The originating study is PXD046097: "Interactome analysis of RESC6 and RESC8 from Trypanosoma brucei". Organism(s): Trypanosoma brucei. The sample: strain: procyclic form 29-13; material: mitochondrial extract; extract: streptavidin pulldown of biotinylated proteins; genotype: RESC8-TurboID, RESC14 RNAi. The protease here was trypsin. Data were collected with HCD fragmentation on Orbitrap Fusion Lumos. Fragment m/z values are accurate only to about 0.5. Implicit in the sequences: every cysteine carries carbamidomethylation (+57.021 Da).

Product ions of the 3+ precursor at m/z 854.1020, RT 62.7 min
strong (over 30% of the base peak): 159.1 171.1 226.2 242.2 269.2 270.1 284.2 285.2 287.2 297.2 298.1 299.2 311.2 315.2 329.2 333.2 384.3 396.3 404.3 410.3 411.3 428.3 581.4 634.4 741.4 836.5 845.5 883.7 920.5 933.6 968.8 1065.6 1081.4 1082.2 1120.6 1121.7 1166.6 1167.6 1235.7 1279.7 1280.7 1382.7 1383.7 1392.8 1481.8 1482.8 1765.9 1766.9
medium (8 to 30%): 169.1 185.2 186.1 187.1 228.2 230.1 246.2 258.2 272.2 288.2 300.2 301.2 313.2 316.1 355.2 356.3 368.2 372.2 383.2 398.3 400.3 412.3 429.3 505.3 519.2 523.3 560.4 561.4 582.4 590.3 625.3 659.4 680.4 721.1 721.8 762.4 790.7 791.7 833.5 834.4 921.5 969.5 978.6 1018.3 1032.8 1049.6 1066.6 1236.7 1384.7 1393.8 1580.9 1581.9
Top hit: GLAASPGAAVGQVVFDAESAKEWSGR
Match confidence: confident
Other possibilities: nothing close
Mods: none
Calculated mass: 2559.2718 Da
Matched intensity: 37%
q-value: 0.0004
Precursor neutral mass: 2559.284 Da
Residues whose order the peaks leave open: G1-L2, G7-A8, A9-V10, G11-Q12, W23-R26
Matched peaks: 505.3 y4; 634.4 y5; 762.4 y6; 833.5 y7; 920.5 y8; 1049.6 y9; 1120.6 y10; 1235.7 y11; 1382.7 y12; 1481.8 y13; 741.4 y13++; 1580.9 y14; 1765.9 y16; 883.7 y16++; 968.8 y18++; 1032.8 y20++; 1081.4 y21++; 171.1 b2; 242.2 b3; 313.2 b4; 400.3 b5; 625.3 b8; 398.3 b10++; 590.3 b14++; 301.2 y3-H2O; 834.4 b11-H2O; 721.1 b16++ or y21+++; 159.1 imm(W); 921.5 y8 iso1; 1236.7 y11 iso1; 1383.7 y12 iso1; 1482.8 y13 iso1; 1581.9 y14 iso1; 1766.9 y16 iso1